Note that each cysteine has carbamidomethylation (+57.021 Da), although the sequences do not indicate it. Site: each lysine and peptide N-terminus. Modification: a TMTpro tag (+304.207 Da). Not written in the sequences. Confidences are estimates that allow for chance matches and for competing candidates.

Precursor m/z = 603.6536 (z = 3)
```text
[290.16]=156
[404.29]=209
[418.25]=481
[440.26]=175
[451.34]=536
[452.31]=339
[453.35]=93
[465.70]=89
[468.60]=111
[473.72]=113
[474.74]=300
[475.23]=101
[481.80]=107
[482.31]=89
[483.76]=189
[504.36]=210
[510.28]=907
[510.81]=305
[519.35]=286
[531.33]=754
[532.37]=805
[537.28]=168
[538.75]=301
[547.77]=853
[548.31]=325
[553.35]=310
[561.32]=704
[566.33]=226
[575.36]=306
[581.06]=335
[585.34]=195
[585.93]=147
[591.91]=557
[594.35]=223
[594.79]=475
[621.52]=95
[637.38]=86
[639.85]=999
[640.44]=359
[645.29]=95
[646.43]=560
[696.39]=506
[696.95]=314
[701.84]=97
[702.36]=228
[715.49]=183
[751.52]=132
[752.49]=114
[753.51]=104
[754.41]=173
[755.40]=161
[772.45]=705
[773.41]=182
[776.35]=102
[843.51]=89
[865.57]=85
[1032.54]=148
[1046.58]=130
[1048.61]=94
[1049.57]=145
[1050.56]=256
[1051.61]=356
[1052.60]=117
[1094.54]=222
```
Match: FTPDGGSAGIALQDR
Match probability: 0.99
Mods: only the fixed ones
Elemental formula: C72[13C]7H126N20[15N]2O26
Monoisotopic mass: 1807.9389 Da
Mass error: +0.0 ppm
Intensity explained: 44%
Backbone bonds with an ion: 8 of 14
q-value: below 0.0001
Protein: Putative lyase (KY5_8116, A0A291QNL3)
Position in protein: 40-54
Precursor neutral mass: 1807.939 Da
Peak assignments: y2+ (290.16), y3+ (418.25), y4+ (531.33), y6+ (715.49), y7+ (772.45), y8+ (843.51), y9++ (465.70), b2+ (553.35), b7++ (483.76), b8++ (519.35), b9+ (1094.54), b9++ (547.77), b11++ (639.85), b12++ (696.39), y5-NH3+ (585.34), y7-H2O+ (754.41), b7-H2O++ (474.74), b8-H2O++ (510.28), b9-H2O++ (538.75), b13-H2O++ (751.52), y7+ M+1 (773.41)

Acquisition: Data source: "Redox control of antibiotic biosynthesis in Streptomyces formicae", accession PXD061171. The biological material was derived from Streptomyces formicae. Recorded for this sample: material: whole-cell biomass; medium: SFM agar; time: 5 days growth. Protease used: trypsin. Mass spectrometer: Orbitrap Eclipse. Fragmentation method: CID. Fragment tolerance: 0.5 m/z.